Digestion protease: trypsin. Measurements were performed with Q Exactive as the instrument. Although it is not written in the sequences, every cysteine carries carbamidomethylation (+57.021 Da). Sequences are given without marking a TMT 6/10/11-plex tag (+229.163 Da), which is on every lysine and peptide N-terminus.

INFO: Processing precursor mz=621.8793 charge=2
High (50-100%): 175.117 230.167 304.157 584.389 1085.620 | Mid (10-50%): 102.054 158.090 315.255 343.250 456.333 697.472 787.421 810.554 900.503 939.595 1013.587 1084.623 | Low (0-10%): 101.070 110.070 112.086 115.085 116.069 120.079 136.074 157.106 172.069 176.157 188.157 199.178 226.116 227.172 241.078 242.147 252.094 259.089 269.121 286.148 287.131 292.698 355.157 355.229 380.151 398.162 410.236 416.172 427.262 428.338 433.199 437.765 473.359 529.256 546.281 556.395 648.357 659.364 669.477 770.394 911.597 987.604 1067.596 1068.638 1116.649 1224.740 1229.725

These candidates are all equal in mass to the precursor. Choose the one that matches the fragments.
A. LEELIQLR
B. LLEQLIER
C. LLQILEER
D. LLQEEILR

LLQILEER, labeled C. Counting the matched b and y ions gives 4 for A, 8 for B, 14 for C and 8 for D.

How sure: very strong, 99%
Marked peaks:
* 175.117 = y1
* 304.157 = y2
* 230.167 = cleaved tag
* 584.389 = b3
* 697.472 = b4
* 343.250 = b1
* 900.503 = y7
* 939.595 = b6
* 810.554 = b5
* 456.333 = b2
* 315.255 = a1
* 158.090 = y1-NH3
* 787.421 = y6
* 102.054 = imm(E)
* 287.131 = y2-NH3
* 112.086 = imm(R-NH3)
* 1068.638 = b7
* 242.147 = internal LQ
* 659.364 = y5
* 669.477 = a4
* 355.229 = internal LQI
* 546.281 = y4
* 556.395 = a3
* 770.394 = y6-NH3
* 911.597 = a6
* 433.199 = y3
* 529.256 = y4-NH3
* 286.148 = y2-H2O
* 157.106 = y1-H2O
* 101.070 = imm(Q)
* 259.089 = internal EE
* 416.172 = y3-NH3
* 428.338 = a2
* 227.172 = internal IL
* 199.178 = internal IL-CO
* 241.078 = internal EE-H2O